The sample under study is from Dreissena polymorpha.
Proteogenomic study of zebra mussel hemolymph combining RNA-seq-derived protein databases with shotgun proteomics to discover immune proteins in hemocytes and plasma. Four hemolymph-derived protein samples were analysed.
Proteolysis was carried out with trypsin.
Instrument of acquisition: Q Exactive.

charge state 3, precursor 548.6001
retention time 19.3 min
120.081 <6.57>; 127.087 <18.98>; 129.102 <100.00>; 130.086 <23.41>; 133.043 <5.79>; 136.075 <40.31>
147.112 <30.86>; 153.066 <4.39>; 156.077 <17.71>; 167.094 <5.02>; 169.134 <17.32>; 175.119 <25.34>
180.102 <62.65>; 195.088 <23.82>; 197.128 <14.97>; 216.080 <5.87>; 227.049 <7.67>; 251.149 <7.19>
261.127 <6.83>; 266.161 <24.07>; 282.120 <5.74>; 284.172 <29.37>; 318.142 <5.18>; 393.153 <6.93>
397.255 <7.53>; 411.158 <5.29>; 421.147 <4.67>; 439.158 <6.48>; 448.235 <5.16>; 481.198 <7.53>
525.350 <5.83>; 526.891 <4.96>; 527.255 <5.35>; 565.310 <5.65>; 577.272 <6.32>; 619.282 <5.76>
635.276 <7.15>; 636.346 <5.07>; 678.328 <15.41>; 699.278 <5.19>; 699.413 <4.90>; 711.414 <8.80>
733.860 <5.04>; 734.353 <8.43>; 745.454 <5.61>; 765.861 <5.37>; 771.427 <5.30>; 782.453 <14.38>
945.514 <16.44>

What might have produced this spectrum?
LM(+15.99)EDGHYAADKIHK
Certainty: near certain

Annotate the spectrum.
129.102 [y1-H2O], 130.086 [y1-NH3], 136.075 [imm. Y], 147.112 [y1], 197.128 [b2-CH4SO], 261.127 [b2], 266.161 [y2-H2O], 284.172 [y2], 397.255 [y3], 439.158 [internal EDGH], 525.350 [y4], 635.276 [b6-CH4SO], 699.278 [b6], 711.414 [y6], 765.861 [y13++], 782.453 [y7], 945.514 [y8]